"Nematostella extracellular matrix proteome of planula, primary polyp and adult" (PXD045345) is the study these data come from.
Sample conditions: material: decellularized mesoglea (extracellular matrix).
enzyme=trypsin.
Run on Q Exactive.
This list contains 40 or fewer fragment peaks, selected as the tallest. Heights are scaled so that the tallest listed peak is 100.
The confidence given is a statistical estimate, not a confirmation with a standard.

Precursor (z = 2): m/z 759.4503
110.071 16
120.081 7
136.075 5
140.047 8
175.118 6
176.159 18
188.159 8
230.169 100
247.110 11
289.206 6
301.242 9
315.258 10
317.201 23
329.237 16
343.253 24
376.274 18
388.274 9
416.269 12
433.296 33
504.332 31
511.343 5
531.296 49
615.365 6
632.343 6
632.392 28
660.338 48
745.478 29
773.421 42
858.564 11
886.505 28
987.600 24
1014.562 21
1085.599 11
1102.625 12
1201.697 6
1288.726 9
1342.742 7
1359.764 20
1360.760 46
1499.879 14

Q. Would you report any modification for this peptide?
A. Yes. To report: a TMT 6/10/11-plex tag on the N-terminus and a TMT 6/10/11-plex tag on K10.

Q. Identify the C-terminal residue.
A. K (lysine).

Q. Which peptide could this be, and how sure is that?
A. (+229.16)-SVDEIIQAGK(+229.16), probability 0.99

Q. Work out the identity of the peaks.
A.
y1: 376.274
y2: 433.296
y3: 504.332
y4: 632.392
y5: 745.478
y6: 858.564
y7: 987.600
y8: 1102.625
y9: 1201.697
b1: 317.201
b2: 416.269
b3: 531.296
b4: 660.338
b5: 773.421
b6: 886.505
b7: 1014.562
b8: 1085.599
y4-NH3: 615.365
a1: 289.206
a2: 388.274
a4: 632.343
tag ion: 230.169